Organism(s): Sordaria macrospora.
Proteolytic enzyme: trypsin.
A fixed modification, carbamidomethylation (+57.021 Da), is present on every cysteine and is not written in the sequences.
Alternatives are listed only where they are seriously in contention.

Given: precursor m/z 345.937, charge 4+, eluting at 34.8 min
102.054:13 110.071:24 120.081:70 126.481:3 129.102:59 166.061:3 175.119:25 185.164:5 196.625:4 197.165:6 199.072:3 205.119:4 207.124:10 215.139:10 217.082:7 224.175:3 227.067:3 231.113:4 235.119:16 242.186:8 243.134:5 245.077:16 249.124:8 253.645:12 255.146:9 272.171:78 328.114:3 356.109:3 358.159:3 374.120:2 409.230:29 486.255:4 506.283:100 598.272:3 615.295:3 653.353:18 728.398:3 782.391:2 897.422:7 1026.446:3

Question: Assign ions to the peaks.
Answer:
m/z 102.054: imm(E)
m/z 110.071: imm(H)
m/z 120.081: imm(F)
m/z 175.119: y1+
m/z 205.119: y3++
m/z 207.124: int PH-CO
m/z 215.139: int LE-CO
m/z 217.082: int ED-CO
m/z 224.175: b2-H2O+
m/z 227.067: int ED-H2O
m/z 235.119: int PH
m/z 242.186: b2+
m/z 243.134: int LE
m/z 245.077: int ED
m/z 253.645: y4++
m/z 255.146: y2-NH3+
m/z 272.171: y2+
m/z 356.109: int EDE-H2O
m/z 358.159: int LED
m/z 374.120: int EDE
m/z 409.230: y3+
m/z 486.255: int KLED
m/z 506.283: y4+
m/z 653.353: y5+
m/z 782.391: y6+
m/z 897.422: y7+

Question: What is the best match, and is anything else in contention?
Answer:
#1 LKLEDEFPHPR - very strong

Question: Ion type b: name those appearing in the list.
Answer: b2.

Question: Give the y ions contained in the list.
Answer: y1, y2, y3, y4, y5, y6 and y7.